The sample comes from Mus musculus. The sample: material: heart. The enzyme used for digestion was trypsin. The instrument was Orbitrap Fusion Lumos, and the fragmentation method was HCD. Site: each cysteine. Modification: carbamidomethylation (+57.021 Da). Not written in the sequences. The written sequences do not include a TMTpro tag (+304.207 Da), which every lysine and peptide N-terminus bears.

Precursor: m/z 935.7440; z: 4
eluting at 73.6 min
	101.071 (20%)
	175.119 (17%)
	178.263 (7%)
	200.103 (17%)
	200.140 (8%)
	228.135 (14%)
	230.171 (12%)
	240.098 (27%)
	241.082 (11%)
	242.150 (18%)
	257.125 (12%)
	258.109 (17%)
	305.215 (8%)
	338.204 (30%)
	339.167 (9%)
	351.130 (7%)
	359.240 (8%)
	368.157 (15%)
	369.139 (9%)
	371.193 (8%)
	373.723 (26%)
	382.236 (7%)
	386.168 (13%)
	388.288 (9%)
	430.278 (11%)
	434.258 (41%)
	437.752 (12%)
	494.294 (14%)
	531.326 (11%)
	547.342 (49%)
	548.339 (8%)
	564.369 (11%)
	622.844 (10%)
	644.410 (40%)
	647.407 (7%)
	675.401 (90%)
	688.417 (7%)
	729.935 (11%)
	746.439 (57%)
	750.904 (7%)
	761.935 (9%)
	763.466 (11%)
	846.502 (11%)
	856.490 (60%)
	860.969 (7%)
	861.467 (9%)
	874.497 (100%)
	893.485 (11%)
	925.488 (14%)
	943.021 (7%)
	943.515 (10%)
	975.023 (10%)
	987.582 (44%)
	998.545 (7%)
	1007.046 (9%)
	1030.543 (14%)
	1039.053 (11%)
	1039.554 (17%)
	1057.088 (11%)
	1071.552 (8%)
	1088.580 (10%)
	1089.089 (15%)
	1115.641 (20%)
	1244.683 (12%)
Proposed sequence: ELQAQLQEQQVQVEM[Oxidation]DM[Oxidation]SKPDLTAALR (0.99)
Modifications: oxidation on M15 and oxidation on M17
Formula: C146[13C]14H269N39[15N]4O54S2
Monoisotopic mass: 3738.9418 Da
Error: +1.4 ppm
Intensity explained: 68%
From protein: Desmin (Des, P31001)
Position in protein: 248-274
Species: Mus musculus
Precursor neutral mass: 3738.947 Da
Order taken from the database: Q9-D16, S18-K19, P20-D21, A25-L26
What each peak is: immonium Q 101.07 | y1+ 175.12 | int QA 200.10 | int QV-CO 200.14 | int QV 228.14 | int QE-H2O 240.10 | int LQ 242.15 | int QQ 257.13 | int QE 258.11 | tag ion 305.22 | y3+ 359.24 | int QEQ-H2O 368.16 | int LQE 371.19 | int QEQ 386.17 | y4+ 430.28 | b1+ 434.26 | y5+ 531.33 | b2+ 547.34 | y6+ 644.41 | a3+ 647.41 | b3+ 675.40 | y10++ 688.42 | y11-CH4SO++ 729.94 | b4+ 746.44 | y11++ 761.94 | a5+ 846.50 | y8+ 856.49 | b5+ 874.50 | b6+ 987.58 | b7+ 1115.64 | b8+ 1244.68